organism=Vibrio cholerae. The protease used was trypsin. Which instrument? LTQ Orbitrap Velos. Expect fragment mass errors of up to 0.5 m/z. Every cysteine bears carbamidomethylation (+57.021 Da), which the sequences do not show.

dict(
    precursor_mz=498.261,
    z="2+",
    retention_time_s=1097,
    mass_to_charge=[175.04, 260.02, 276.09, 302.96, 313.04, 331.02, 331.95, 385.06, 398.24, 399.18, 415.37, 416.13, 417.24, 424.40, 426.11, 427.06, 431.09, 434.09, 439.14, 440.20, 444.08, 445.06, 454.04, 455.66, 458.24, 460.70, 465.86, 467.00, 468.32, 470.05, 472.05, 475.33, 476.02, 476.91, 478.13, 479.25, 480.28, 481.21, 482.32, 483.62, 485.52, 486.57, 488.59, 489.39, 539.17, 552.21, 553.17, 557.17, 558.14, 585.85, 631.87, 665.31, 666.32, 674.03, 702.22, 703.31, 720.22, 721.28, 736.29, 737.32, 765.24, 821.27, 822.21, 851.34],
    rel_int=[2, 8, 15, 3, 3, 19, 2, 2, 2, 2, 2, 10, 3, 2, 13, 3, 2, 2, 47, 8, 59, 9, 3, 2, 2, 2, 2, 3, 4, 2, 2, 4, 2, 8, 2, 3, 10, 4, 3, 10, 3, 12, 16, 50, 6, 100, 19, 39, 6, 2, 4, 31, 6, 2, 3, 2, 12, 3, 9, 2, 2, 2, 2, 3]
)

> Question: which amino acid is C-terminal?
It is arginine (R).

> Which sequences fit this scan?
SGDAILYTR (99%)

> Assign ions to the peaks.
y4 552.21
b5 444.08
parent-H2O++ 489.39
y3 439.14
b6 557.17
y5 665.31
y4 iso1 553.17
b4 331.02
y2 276.09
b5-H2O or y7++ 426.11
b7 720.22
a5 416.13
b5 iso1 445.06
y6 736.29
y3 iso1 440.20
b3 260.02
b6 iso1 558.14
y5 iso1 666.32
b6-H2O 539.17
y7 851.34
b7-H2O 702.22
b7 iso1 721.28
b4-H2O 313.04
b8 821.27
y6 iso1 737.32
y1 175.04
b7-H2O iso1 703.31

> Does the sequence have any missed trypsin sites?
It has none.

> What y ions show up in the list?
y1, y2, y3, y4, y5, y6 and y7.

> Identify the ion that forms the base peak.
The signal at m/z 552.21 is annotated y4: the last 4 residues (LYTR), charge 1+.